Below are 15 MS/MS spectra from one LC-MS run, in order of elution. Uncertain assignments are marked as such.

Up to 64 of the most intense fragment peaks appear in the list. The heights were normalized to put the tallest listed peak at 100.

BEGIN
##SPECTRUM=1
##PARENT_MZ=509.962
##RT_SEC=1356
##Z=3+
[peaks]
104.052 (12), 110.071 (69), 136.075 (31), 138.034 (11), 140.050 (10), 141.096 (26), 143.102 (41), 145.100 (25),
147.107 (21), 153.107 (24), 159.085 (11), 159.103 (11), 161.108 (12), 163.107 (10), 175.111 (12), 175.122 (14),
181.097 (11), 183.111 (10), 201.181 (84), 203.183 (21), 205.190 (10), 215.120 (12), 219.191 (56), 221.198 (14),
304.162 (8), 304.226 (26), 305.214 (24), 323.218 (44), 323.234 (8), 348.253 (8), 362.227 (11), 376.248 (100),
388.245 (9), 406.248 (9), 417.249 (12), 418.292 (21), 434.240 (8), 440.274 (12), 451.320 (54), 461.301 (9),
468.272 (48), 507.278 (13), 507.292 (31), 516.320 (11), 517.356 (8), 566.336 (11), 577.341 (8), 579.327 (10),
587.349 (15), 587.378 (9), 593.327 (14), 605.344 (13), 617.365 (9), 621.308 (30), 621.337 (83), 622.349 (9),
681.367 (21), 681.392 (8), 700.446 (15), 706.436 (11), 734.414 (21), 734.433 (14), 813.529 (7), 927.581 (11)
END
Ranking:
1. (itraq8)-AMNLLDDK(itraq8) (prob. 0.99)
Formula: C52[13C]14H114N16[15N]2O20S | Calculated monoisotopic mass: 1526.8588 Da | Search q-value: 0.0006
Peak identities: 104.052 imm(M); 348.253 a1+; 376.248 b1+; 451.320 y1+; 507.292 b2+; 566.336 y2+; 593.327 a3+; 621.337 b3+; 681.367 y3+; 734.414 b4+

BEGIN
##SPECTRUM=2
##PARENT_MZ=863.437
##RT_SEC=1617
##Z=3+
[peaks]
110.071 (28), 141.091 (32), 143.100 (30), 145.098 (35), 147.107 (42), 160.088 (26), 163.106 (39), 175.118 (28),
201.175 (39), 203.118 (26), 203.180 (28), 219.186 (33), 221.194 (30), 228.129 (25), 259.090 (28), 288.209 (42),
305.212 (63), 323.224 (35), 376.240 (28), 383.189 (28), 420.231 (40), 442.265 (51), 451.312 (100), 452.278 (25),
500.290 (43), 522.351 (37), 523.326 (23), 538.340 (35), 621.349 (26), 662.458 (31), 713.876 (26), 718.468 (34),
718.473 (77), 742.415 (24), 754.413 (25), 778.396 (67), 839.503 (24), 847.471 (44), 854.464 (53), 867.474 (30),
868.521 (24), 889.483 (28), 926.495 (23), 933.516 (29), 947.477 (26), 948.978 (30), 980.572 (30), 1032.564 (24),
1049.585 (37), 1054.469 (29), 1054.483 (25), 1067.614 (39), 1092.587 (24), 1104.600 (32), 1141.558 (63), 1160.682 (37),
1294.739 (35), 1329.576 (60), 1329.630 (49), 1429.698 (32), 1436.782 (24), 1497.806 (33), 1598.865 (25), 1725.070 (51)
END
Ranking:
1. (itraq8)-AGESEFESMGVINTNPVAK(itraq8) (prob. 0.90)
Formula: C98[13C]14H182N28[15N]2O37S | Calculated monoisotopic mass: 2587.3413 Da | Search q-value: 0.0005
Peak identities: 305.212 cleaved tag; 376.240 b1+; 451.312 y1+; 522.351 y2+; 718.473 y4+; 778.396 b5+; 1054.483 b7+; 1160.682 y8+; 1329.576 b10+

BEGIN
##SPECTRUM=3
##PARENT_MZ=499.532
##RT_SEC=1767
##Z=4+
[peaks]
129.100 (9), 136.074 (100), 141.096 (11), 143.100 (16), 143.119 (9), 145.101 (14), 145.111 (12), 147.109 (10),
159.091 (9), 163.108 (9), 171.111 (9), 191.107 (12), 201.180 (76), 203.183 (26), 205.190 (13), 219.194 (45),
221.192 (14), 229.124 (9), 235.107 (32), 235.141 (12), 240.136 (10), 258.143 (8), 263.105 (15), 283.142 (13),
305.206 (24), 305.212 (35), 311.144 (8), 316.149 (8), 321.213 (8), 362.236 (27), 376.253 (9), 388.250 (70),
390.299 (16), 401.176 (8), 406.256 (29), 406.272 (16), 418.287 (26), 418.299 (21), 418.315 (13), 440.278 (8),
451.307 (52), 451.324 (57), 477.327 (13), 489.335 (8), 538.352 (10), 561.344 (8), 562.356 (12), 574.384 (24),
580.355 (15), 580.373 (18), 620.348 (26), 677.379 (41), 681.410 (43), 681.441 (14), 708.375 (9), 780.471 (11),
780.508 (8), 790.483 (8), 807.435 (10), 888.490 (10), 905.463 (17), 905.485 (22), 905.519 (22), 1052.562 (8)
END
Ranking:
1. (itraq8)-TVDGIDFYVTEK(itraq8) (prob. 0.99)
Formula: C77[13C]14H143N19[15N]2O28 | Calculated monoisotopic mass: 1994.0822 Da | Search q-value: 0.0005 | Taxon: Arachis hypogaea
Peak identities: 136.074 imm(Y); 305.212 cleaved tag; 406.256 b1+; 451.324 y1+; 477.327 a2+; 562.356 y2-H2O+; 580.355 y2+; 620.348 b3+; 677.379 b4+; 681.410 y3+; 780.471 y4+; 905.485 b6+; 1052.562 b7+

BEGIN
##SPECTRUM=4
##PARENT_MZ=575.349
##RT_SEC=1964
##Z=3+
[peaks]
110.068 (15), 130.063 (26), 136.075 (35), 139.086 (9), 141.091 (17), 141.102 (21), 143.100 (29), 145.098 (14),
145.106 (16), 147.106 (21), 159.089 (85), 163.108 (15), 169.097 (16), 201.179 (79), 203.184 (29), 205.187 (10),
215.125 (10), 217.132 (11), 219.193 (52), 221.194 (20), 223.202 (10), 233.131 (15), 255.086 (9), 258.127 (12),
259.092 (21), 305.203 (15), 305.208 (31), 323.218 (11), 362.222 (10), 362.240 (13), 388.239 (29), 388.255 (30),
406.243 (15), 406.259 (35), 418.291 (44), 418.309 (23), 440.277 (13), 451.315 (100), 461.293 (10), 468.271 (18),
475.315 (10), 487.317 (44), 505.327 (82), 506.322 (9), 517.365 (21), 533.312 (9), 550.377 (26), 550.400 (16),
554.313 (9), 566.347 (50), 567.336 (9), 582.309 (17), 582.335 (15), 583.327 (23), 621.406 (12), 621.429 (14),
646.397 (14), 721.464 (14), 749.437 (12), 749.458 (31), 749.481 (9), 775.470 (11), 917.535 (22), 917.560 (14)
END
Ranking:
1. (itraq8)-TVPFPAWAVK(itraq8) (prob. 0.99)
Formula: C70[13C]14H130N18[15N]2O18 | Calculated monoisotopic mass: 1723.0282 Da | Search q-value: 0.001
Peak identities: 159.089 imm(W); 406.259 b1+; 451.315 y1+; 487.317 b2-H2O+; 505.327 b2+; 550.377 y2+; 621.429 y3+; 749.458 b4+; 917.535 b6+

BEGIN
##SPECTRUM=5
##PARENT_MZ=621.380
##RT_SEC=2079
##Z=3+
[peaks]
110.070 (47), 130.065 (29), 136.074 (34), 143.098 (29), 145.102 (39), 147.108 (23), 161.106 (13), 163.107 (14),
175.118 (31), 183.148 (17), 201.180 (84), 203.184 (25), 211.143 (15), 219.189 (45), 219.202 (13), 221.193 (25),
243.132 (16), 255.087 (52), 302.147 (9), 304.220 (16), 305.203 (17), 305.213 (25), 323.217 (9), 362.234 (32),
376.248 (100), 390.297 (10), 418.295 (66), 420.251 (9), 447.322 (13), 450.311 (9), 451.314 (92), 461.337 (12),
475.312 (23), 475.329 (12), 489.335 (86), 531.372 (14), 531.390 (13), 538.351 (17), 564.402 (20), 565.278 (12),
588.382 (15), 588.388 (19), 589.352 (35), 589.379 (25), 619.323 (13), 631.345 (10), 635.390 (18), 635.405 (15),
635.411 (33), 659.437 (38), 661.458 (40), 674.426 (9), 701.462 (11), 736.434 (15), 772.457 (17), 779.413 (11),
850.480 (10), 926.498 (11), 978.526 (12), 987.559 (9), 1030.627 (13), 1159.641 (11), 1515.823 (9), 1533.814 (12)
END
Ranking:
1. (itraq8)-AIPWTNITPLK(itraq8) (prob. 0.99)
Formula: C74[13C]14H144N20[15N]2O21 | Calculated monoisotopic mass: 1861.1287 Da | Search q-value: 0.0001
Peak identities: 305.213 cleaved tag; 376.248 b1+; 451.314 y1+; 461.337 a2+; 489.335 b2+; 564.402 y2+; 661.458 y3+; 772.457 b4+; 987.559 b6+

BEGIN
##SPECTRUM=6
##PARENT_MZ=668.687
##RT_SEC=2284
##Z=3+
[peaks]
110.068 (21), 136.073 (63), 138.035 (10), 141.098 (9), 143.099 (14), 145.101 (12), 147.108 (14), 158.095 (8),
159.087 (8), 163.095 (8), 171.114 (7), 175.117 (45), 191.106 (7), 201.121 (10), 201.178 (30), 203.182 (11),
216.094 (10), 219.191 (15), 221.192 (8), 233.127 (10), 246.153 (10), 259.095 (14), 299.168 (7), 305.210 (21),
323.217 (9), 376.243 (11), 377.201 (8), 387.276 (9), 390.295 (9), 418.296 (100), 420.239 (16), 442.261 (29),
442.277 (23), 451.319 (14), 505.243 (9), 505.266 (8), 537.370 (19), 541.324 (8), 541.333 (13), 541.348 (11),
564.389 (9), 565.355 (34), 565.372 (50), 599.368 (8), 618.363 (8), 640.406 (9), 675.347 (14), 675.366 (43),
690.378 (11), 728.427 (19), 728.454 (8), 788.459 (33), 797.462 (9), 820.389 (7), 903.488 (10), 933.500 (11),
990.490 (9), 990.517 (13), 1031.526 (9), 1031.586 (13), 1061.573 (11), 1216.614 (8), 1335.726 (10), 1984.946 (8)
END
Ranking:
1. (itraq8)-LFYSQASDLGIQMAR (prob. 0.99)
Formula: C82[13C]7H142N23[15N]O26S | Calculated monoisotopic mass: 2003.0453 Da | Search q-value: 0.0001
Peak identities: 158.095 y1-NH3+; 175.117 y1+; 246.153 y2+; 377.201 y3+; 390.295 a1+; 418.296 b1+; 505.266 y4+; 537.370 a2+; 565.372 b2+; 675.366 y6+; 728.427 b3+; 788.459 y7+; 797.462 b4-H2O+; 903.488 y8+; 990.517 y9+; 1216.614 b8+

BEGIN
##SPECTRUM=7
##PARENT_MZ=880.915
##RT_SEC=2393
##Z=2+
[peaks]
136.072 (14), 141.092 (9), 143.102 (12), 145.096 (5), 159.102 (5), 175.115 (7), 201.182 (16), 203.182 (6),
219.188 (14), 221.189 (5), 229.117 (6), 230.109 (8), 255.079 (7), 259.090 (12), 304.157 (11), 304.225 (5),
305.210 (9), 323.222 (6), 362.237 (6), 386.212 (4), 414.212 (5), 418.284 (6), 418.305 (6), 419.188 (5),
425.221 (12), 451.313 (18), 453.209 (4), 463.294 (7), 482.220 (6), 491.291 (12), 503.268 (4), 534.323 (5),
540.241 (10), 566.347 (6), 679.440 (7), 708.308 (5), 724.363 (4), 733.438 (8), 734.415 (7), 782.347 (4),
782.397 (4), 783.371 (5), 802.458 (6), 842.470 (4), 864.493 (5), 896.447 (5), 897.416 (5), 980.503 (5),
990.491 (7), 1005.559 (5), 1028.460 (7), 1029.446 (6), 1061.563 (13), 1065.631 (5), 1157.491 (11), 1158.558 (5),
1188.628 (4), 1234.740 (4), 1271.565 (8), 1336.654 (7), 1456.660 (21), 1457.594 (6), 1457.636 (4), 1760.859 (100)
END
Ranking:
1. (itraq8)-WLEMDIEDSYR (prob. 0.90)
Formula: C71[13C]7H117N18[15N]O25S | Calculated monoisotopic mass: 1759.8394 Da | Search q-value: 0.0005
Peak identities: 425.221 y3+; 463.294 a1+; 491.291 b1+; 540.241 y4+; 733.438 b3+; 897.416 y7+; 1028.460 y8+; 1157.491 y9+; 1336.654 b8+; 1760.859 precursor+

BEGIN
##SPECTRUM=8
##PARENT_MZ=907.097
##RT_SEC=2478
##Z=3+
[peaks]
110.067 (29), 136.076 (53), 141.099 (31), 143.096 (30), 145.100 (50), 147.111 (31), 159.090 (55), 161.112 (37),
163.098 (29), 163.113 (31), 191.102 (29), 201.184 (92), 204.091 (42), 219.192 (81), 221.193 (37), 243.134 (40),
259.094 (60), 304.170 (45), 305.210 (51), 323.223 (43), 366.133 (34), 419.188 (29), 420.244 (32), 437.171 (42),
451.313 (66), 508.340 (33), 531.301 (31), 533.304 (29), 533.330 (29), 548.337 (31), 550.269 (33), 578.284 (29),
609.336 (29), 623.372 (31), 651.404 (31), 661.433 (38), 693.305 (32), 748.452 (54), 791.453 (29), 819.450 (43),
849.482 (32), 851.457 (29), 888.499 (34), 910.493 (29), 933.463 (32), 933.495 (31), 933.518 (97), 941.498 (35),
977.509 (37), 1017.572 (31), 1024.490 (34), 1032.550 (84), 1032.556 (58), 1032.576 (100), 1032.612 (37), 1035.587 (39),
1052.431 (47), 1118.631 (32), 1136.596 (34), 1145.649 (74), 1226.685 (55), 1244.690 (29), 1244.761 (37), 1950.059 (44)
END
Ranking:
1. (itraq8)-GSVLTSEGTVEMEASIMDGNTMR (prob. 0.60)
Peak identities: 548.337 b3+; 693.305 y6+; 849.482 b6+; 1017.572 b8-H2O+; 1136.596 b9+

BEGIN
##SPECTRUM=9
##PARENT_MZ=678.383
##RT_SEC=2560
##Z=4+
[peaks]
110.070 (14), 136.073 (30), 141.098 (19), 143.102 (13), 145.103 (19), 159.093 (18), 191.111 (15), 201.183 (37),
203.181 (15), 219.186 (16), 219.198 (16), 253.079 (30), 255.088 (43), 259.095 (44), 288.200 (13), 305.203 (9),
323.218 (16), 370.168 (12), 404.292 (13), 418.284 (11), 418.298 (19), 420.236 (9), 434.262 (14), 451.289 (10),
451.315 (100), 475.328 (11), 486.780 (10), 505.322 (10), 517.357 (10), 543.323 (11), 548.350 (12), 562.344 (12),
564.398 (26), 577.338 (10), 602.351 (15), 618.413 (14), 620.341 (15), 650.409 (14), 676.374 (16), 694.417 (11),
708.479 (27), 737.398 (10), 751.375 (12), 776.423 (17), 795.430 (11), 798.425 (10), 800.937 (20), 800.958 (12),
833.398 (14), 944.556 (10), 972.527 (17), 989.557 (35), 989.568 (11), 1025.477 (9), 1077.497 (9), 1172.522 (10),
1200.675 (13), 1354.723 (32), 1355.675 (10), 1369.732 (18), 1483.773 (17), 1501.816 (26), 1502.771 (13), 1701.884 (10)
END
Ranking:
1. (itraq8)-RDEAPVINSTNVFAALGSLK(itraq8) (prob. 0.90)
Formula: C106[13C]14H200N32[15N]2O36 | Calculated monoisotopic mass: 2709.5275 Da | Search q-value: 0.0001
Peak identities: 451.315 y1+; 486.780 b6++; 543.323 b7++; 548.350 a2+; 564.398 y2+; 776.423 b4+; 800.937 b12++; 944.556 a6+; 972.527 b6+; 1369.732 b10-H2O+; 1483.773 b11-H2O+; 1501.816 b11+

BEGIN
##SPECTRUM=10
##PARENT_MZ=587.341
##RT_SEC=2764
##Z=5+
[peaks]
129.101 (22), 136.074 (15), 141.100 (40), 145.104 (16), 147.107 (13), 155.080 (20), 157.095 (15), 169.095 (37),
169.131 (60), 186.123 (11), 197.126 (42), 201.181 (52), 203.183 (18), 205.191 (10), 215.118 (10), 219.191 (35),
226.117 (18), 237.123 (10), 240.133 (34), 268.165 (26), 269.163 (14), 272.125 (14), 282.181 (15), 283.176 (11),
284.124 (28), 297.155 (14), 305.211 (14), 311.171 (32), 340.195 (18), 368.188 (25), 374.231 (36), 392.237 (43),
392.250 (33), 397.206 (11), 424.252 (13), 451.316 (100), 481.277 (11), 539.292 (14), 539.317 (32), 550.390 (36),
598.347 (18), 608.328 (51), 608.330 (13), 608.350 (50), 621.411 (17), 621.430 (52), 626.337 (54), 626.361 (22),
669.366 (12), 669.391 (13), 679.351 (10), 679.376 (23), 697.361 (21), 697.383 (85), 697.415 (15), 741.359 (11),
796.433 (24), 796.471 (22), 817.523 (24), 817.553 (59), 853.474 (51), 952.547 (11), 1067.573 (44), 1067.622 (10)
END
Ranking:
1. (itraq8)-SFSAVGVDPAIMGVGPAAAIPVAVK(itraq8) (prob. 0.90)
Formula: C120[13C]14H222N32[15N]2O36S | Calculated monoisotopic mass: 2931.6717 Da | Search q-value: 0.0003
Peak identities: 240.133 int PAA; 268.165 int PVA; 272.125 int GVD; 282.181 int PAI; 284.124 int DPA; 297.155 int GPAA; 311.171 int GVGP; 392.250 b1+; 451.316 y1+; 539.317 b2+; 550.390 y2+; 598.347 a3+; 608.330 b3-H2O+; 621.430 y3+; 626.337 b3+; 669.391 a4+; 679.376 b4-H2O+; 697.383 b4+; 796.471 b5+; 817.553 y5+; 853.474 b6+; 952.547 b7+; 1067.573 b8+

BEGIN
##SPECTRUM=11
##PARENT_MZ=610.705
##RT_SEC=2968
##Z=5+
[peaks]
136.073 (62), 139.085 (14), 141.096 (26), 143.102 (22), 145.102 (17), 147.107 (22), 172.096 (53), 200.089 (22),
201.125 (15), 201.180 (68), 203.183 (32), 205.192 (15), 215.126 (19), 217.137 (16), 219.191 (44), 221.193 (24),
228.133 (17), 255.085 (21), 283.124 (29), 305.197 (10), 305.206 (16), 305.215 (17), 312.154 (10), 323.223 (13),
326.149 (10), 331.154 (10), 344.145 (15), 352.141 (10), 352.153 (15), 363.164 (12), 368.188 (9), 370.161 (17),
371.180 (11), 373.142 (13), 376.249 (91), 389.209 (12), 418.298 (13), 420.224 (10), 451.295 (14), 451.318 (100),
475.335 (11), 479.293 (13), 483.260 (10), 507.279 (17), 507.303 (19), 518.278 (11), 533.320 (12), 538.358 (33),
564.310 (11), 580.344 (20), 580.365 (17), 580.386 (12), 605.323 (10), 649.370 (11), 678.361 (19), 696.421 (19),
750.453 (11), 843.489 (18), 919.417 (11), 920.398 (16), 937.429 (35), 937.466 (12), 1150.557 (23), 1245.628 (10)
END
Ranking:
1. (itraq8)-AMGNSGDVNLYAQMIDDAEGLEK(itraq8) (prob. 0.90)
Formula: C115[13C]14H209N33[15N]2O45S2 | Calculated monoisotopic mass: 3048.4994 Da | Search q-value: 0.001
Peak identities: 136.073 imm(Y); 305.215 cleaved tag; 344.145 int IDD; 363.164 int YAQ; 376.249 b1+; 451.318 y1+; 479.293 a2+; 564.310 b3+; 580.365 y2+; 678.361 b4+; 750.453 y4+; 919.417 b7-H2O+; 920.398 b7-NH3+; 937.429 b7+; 1150.557 b9+; 1245.628 b10-H2O+

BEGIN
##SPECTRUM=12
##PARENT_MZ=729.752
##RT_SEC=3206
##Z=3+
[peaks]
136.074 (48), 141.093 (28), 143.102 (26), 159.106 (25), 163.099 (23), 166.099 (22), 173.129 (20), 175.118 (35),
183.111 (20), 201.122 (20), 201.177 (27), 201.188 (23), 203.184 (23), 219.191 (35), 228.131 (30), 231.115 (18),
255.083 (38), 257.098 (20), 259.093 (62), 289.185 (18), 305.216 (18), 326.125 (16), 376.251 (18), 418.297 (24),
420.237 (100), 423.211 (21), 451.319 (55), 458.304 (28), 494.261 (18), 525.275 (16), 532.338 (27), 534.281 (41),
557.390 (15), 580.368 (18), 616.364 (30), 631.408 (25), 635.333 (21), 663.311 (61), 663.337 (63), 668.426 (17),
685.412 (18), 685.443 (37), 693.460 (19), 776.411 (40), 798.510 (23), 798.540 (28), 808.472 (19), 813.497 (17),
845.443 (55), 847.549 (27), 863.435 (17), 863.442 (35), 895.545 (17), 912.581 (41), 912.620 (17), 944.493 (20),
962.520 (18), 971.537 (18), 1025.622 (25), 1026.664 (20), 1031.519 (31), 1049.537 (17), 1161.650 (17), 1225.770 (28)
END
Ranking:
1. (itraq8)-DNELSVSLLNIQVGLIR (prob. 0.99)
Formula: C89[13C]7H167N26[15N]O30 | Calculated monoisotopic mass: 2186.2577 Da | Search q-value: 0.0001
Peak identities: 175.118 y1+; 420.237 b1+; 458.304 y4+; 534.281 b2+; 635.333 a3+; 663.337 b3+; 685.443 y6+; 776.411 b4+; 798.510 y7+; 845.443 b5-H2O+; 863.442 b5+; 895.545 y8-NH3+; 944.493 b6-H2O+; 962.520 b6+; 1031.519 b7-H2O+; 1049.537 b7+; 1225.770 y11+
Probable co-eluting peptide: (itraq8)-AGVVLSLASIYDLEK(itraq8) [z=3] - 451.319 y1+; 532.338 b3+; 631.408 b4+; 808.472 y4+; 971.537 y5+

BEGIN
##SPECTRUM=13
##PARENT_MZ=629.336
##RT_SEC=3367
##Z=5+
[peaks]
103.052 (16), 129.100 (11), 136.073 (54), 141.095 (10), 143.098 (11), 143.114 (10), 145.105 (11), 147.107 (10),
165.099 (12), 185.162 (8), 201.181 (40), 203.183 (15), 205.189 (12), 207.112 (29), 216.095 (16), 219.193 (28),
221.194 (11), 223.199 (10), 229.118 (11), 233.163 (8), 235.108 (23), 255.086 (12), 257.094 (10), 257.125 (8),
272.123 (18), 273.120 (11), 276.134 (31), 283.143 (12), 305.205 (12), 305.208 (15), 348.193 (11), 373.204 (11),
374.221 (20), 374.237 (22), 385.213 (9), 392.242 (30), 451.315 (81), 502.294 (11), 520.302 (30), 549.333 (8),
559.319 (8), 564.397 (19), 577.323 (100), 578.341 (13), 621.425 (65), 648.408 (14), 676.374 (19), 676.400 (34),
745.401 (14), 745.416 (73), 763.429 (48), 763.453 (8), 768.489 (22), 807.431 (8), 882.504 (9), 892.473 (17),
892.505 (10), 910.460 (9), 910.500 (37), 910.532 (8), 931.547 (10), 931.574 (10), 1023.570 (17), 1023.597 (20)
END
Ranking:
1. (itraq8)-SQGVSFLVGDVEASQGAFQYFGLK(itraq8) (prob. 0.99)
Formula: C130[13C]14H220N34[15N]2O42 | Calculated monoisotopic mass: 3141.6596 Da | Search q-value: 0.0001 | Taxon: Arachis hypogaea
Peak identities: 136.073 imm(Y); 207.112 int SF-CO; 216.095 int SQ; 229.118 int VE; 235.108 int SF; 257.125 int QGA; 272.123 int VGD; 273.120 int SQG; 276.134 int FQ; 348.193 int SFL; 392.242 b1+; 451.315 y1+; 502.294 b2-H2O+; 520.302 b2+; 549.333 a3+; 559.319 b3-H2O+; 564.397 y2+; 577.323 b3+; 621.425 y3+; 676.400 b4+; 745.416 b5-H2O+; 763.429 b5+; 768.489 y4+; 892.473 b6-H2O+; 910.500 b6+; 931.547 y5+; 1023.570 b7+

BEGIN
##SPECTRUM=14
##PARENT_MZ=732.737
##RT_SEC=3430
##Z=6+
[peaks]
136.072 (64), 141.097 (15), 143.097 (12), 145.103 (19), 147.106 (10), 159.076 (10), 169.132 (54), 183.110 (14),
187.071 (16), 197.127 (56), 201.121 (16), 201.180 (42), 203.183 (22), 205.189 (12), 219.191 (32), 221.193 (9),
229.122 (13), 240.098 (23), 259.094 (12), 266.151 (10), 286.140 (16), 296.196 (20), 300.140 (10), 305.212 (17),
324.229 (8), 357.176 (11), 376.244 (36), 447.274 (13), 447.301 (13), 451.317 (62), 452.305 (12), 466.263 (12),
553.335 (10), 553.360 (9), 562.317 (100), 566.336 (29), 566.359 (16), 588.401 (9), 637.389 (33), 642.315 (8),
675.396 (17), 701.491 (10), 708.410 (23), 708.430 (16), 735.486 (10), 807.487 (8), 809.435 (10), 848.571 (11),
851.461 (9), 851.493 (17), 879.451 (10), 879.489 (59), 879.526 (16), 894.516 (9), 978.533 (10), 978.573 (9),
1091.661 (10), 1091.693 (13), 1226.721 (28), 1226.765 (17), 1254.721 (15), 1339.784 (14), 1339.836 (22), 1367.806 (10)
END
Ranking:
1. (itraq8)-AADLGFVGEVEQVDPSVLRPLIASGYIPVVTSVAADK(itraq8) (prob. 0.90)
Formula: C185[13C]14H324N48[15N]2O60 | Calculated monoisotopic mass: 4390.4249 Da | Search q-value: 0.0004
Peak identities: 286.140 int DLG; 296.196 int PVV; 305.212 cleaved tag; 324.229 int PLI; 357.176 int VEQ; 376.244 b1+; 451.317 y1+; 562.317 b3+; 566.336 y2+; 637.389 y3+; 675.396 b4+; 708.410 y4+; 807.487 y5+; 851.493 a6+; 879.489 b6+; 894.516 y6+; 978.533 y7-NH3+; 978.573 b7+

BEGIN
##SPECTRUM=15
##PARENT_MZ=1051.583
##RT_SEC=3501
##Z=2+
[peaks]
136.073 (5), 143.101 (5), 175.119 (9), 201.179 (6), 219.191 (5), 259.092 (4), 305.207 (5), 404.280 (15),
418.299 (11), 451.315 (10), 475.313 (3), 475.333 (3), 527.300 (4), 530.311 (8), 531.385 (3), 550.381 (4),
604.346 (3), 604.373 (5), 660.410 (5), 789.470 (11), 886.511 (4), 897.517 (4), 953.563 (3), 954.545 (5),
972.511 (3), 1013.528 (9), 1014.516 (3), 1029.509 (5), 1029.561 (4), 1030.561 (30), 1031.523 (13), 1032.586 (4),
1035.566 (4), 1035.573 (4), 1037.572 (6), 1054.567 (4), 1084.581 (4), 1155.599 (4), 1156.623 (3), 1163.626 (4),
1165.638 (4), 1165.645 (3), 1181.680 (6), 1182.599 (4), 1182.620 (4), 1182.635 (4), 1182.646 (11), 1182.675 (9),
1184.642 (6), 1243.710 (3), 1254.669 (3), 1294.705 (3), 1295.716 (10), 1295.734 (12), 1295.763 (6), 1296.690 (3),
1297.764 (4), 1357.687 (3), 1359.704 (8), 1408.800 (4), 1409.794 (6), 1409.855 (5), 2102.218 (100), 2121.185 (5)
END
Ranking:
1. (itraq8)-VAEFFDAAVNLAVK(itraq8) (prob. 0.90)
Formula: C84[13C]14H156N22[15N]2O26 | Calculated monoisotopic mass: 2101.2033 Da | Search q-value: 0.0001 | Taxon: Arachis hypogaea
Peak identities: 404.280 b1+; 451.315 y1+; 475.313 b2+; 550.381 y2+; 604.373 b3+; 1013.528 b6+; 1084.581 b7+; 1155.599 b8+; 1254.669 b9+; 2102.218 precursor+

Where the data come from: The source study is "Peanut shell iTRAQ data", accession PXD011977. Sample from Arachis hypogaea. Experimental condition: run type: fraction series; material: shell; extract: high-pH reversed-phase peptide fraction; itraq channels: mixed treatment conditions. The protease here was trypsin. Spectrometer: TripleTOF 5600.